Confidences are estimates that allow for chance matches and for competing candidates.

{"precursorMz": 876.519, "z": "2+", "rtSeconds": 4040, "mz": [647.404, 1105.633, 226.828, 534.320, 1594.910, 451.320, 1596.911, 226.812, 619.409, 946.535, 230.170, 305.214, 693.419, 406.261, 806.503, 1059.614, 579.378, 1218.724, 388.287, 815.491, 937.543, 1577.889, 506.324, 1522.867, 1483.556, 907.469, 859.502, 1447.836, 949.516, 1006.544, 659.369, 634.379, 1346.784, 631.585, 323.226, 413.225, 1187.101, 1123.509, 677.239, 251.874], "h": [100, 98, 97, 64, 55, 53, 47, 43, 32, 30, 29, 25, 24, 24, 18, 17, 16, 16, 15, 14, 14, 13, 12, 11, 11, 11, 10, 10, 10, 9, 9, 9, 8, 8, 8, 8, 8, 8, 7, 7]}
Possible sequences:
* (tmtpro)-TQLPAMLNQK(tmtpro): 0.99
Modifications: a TMTpro tag on the N-terminus and a TMTpro tag on K10
Theoretical neutral mass: 1751.0261 Da
Explained intensity: 56%
Cleavages seen: 8 of 9
Observed mass: 1751.023 Da
Stretches of unproven order: P4-A5
Assigned peaks:
305.214: intact tag
406.261: b1
451.320: y1
506.324: a2
534.320: b2
579.378: y2
619.409: a3
647.404: b3
693.419: y3
806.503: y4
815.491: b5
937.543: y5
946.535: b6
1059.614: b7
1105.633: y7
1218.724: y8
1346.784: y9

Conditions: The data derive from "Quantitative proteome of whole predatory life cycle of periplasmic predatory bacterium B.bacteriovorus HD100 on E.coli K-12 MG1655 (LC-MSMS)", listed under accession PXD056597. The biological material was derived from Bdellovibrio bacteriovorus HD100. Conditions of this sample: strain: HD100 and K-12 MG1655; material: cell pellet; genotype: wild type; medium: Ca/HEPES buffer. The enzyme used for digestion was trypsin. The measurements were made on Orbitrap Fusion Lumos.